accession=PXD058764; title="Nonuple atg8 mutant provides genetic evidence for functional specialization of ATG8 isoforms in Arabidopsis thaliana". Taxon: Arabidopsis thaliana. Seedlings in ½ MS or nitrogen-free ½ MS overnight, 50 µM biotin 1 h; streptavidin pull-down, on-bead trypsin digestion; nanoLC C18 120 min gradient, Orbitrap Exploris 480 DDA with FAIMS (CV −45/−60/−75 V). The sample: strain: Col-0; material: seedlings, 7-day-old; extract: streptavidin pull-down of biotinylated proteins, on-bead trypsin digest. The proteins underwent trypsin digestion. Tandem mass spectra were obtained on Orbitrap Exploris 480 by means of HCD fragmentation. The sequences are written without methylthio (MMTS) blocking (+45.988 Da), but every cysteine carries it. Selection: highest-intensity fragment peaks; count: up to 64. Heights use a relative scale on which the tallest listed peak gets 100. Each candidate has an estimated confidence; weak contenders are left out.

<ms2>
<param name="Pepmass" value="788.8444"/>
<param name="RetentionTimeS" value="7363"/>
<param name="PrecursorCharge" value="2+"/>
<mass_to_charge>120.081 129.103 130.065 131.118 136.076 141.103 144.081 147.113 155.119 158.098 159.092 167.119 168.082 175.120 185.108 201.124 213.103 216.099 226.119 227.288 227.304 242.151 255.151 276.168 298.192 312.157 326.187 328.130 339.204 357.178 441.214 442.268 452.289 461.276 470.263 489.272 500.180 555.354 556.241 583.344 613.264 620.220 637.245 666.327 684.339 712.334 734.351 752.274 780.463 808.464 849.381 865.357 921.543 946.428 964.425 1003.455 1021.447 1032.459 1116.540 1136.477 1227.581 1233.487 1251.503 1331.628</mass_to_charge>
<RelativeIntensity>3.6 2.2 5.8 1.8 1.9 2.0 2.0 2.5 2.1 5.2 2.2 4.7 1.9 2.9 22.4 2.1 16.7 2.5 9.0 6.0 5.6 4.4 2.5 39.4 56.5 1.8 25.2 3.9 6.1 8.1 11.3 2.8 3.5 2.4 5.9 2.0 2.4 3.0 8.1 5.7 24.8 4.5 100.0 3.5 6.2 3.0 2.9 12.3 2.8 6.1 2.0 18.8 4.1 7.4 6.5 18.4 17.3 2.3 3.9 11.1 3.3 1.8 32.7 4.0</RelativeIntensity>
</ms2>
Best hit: [+26.0157]-LWDDGVIDPCDTR, very likely, 85%
Monoisotopic mass: 1575.6698 Da
Precursor mass error: +2.8 ppm
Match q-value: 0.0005
Fragment assignments: 637.245 y(5), 298.192 a(2), 276.168 y(2), 1251.503 y(11), 326.187 b(2), 613.264 b(5), 865.357 y(7), 1021.447 y(9), 752.274 y(6), 441.214 b(3), 1136.477 y(10), 556.241 b(4), 964.425 y(8), 684.339 a(6), 620.220 y(5)-NH3, 712.334 b(6), 175.120 y(1), 159.092 imm. W, 1233.487 y(11)-H2O